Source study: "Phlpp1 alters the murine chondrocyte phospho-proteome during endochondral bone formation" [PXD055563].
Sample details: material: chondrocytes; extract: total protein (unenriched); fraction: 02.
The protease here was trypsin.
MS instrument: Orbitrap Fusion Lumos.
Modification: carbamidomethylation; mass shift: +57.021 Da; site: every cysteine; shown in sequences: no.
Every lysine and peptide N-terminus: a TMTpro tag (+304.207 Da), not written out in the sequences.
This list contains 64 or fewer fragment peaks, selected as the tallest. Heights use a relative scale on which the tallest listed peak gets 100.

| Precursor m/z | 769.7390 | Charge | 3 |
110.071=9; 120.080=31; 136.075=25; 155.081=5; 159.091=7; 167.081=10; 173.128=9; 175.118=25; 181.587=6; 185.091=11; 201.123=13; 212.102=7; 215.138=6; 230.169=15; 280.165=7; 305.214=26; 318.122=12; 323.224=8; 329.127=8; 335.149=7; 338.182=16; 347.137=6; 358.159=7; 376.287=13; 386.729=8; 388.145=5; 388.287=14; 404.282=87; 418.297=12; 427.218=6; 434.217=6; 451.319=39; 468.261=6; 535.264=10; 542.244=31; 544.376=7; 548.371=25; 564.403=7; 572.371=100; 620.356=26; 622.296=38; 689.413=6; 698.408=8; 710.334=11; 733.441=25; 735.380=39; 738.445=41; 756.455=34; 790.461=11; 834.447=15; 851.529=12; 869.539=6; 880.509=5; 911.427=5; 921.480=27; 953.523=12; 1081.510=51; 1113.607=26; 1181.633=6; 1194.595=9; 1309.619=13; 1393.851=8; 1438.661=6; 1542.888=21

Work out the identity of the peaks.
175.118 is y1 | 335.149 is y2 | 434.217 is y3 | 535.264 is y4 | 622.296 is y5 | 735.380 is y6 | 834.447 is y7 | 921.480 is y8 | 1081.510 is y9 | 1194.595 is y10 | 1309.619 is y11 | 1438.661 is y12 | 404.282 is b1 | 572.371 is b3 | 756.455 is b5 | 869.539 is b6 | 1113.607 is b8 | 318.122 is y2-NH3 | 738.445 is b5-H2O | 851.529 is b6-H2O | 376.287 is a1 | 544.376 is a3 | 167.081 is int(PS-H2O) | 173.128 is int(SI-CO) | 185.091 is int(PS) | 201.123 is int(SI) | 329.127 is int(CSV-H2O) | 347.137 is int(CSV) | 358.159 is int(IED) | 427.218 is int(PSIE) | 542.244 is int(PSIED) | 305.214 is whole tag

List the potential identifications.
1. VPAPSIEDICSVLSTVCR [99%]

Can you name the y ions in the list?
y1, y2, y3, y4, y5, y6, y7, y8, y9, y10, y11 and y12.

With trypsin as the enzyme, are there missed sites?
No missed cleavages.